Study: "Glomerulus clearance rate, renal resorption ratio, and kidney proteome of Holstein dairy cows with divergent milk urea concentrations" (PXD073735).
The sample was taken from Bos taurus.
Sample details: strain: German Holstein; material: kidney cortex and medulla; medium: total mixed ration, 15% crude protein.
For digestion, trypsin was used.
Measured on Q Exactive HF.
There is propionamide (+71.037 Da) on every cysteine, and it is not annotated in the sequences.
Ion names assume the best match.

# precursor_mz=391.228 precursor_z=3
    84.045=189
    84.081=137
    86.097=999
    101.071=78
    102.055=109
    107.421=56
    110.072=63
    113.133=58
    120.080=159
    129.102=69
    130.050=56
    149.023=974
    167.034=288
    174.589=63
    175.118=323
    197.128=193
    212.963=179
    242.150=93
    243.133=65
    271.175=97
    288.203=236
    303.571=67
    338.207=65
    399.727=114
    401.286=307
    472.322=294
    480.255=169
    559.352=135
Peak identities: 86.097 = imm. L/I | 175.118 = y(1) | 401.286 = y(3) | 472.322 = y(4) | 288.203 = y(2) | 84.045 = imm. E-H2O | 559.352 = y(5) | 399.727 = y(7)-H2O^2 | 102.055 = a(1) | 271.175 = y(2)-NH3 | 242.150 = internal LQ | 101.071 = imm. Q | 338.207 = b(3)-H2O | 243.133 = b(2)
Sequences that fit:
1. ELLQESALIR	firm
PTMs: none; Molecular formula: C51H90N14O17; Theoretical neutral mass: 1170.6608 Da; Explained intensity: 55%; Bonds covered: 6 of 9; Source protein: Heat shock protein 75 kDa, mitochondrial (TRAP1, Q2TBI4); Protein's organism: Bos taurus; Residues the ladder does not order: E1-L2, L3-E5